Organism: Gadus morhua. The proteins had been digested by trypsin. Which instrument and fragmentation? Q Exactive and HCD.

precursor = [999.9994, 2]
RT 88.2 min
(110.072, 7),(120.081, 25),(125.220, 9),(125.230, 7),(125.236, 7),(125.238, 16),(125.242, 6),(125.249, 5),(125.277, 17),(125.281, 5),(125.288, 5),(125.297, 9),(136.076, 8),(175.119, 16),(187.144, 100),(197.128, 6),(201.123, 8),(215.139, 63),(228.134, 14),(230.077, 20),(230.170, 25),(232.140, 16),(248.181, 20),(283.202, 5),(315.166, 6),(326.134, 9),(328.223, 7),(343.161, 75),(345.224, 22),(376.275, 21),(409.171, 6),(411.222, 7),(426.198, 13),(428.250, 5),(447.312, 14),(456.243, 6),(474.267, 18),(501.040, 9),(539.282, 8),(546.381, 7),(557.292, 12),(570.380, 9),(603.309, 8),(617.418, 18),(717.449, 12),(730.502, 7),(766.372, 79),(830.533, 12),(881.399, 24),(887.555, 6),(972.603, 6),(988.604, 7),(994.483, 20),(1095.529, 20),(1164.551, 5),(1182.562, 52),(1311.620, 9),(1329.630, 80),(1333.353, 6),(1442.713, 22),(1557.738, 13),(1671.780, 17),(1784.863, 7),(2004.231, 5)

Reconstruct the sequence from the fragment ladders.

In neutral form, the 2+ precursor at m/z 999.9994 has a mass of 1997.984 Da.

Starting from water plus a proton (19.018), the y series reads from the C-terminus:
y1 175.119: +156.101 = R
y2 232.140: +57.021 = G
y3 345.224: +113.084 = L/I
y4 474.267: +129.043 = E
y5 603.309: +129.042 = E
y6 766.372: +163.063 = Y
y7 881.399: +115.027 = D
y8 994.483: +113.084 = L/I
y9 1095.529: +101.046 = T
y10 1182.562: +87.033 = S
y11 1329.630: +147.068 = F
y12 1442.713: +113.083 = L/I
y13 1557.738: +115.025 = D
y14 1671.780: +114.042 = N
y15 1784.863: +113.083 = L/I
Last y ion to MH+: 214.13 = a gap that could be L/I + T

For the b series, read from the N-terminus and start from a proton (1.007):
b2 215.139: +214.132 = a gap that could be L/I + T
b3 328.223: +113.084 = L/I
b5 557.292: +229.069 = a gap that could be D + N

Combined: [214.132 Da]LNDLFSTLDYEELGR. These steps give only the mass of each gap. L stands for leucine or isoleucine, which have the same mass.

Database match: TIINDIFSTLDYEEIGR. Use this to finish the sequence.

214.132: TI, 214.132 by calculation
The peptide's calculated mass is 1997.995 Da.

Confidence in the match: 99%
Ions assigned:
187.144  a2
1329.630  y11
766.372  y6
343.161  int(IND)
215.139  b2
1182.562  y10
120.081  immonium F
881.399  y7
1442.713  y12
345.224  y3
1095.529  y9
994.483  y8
230.077  int(ND)
474.267  y4
1671.780  y14
175.119  y1
232.140  y2
228.134  int(IN)
1557.738  y13
557.292  b5
1311.620  y11-18
136.076  immonium Y
603.309  y5
539.282  b5-18
1784.863  y15
328.223  b3
456.243  int(IIND)
197.128  b2-18
1164.551  y10-18